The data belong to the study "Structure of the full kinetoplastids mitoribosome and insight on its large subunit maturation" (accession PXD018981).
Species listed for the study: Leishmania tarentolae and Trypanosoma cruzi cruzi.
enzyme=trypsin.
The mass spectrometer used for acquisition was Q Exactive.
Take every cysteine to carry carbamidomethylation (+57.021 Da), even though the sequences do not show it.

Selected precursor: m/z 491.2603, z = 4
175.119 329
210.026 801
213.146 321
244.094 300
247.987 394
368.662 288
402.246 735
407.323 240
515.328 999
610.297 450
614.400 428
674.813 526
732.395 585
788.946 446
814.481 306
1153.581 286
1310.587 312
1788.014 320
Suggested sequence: AADQLAKEGIEAEVINLR + a sodium ion in place of a proton (+21.982 Da) (site open)
Assignment confidence: 40%
Peak identities:
515.328	y4
402.246	y3
732.395	y13^2
674.813	b13^2
610.297	b12^2
788.946	y14^2
614.400	y5
175.119	y1
814.481	y7
244.094	internal DQ